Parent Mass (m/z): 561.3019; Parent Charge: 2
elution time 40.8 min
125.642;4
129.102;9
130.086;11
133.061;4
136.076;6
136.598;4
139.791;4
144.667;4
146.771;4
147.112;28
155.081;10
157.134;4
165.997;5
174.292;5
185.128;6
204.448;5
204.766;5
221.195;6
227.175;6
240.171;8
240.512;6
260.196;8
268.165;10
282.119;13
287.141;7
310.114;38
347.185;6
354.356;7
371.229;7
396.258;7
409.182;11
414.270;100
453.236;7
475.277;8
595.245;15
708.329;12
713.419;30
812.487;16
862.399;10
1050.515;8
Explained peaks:
| m/z | ion |
|---|---|
| 147.11 | y1 |
| 260.20 | y2 |
| 414.27 | y4 |
| 713.42 | y7 |
| 812.49 | y8 |
| 475.28 | y9^2 |
| 310.11 | b3 |
| 409.18 | b4 |
| 595.25 | b6 |
| 708.33 | b7 |
| 862.40 | b9 |
| 129.10 | y1-H2O |
| 130.09 | y1-NH3 |
| 396.26 | y4-H2O |
| 282.12 | a3 |
| 155.08 | internal-PG |
| 157.13 | internal-AI-CO |
| 185.13 | internal-AI |
| 268.17 | internal-IPG |
Peptide candidates:
- N(deam)GHVDAIPGIK (very strong, 98%)
Mods: deamidation on N1; Calculated mass: 1120.5877 Da; Precursor error: +1.4 ppm; Matched intensity: 74%; Bond coverage: 7 of 10; Neutral mass: 1120.589 Da; Stretches of unproven order: N1-G2, D5-A6, P8-G9

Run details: Derived from Candidatus Thiodictyon syntrophicum str. Cad16. Proteins were proteolysed with trypsin. Peptides were fragmented with HCD and the spectra were recorded on Q Exactive.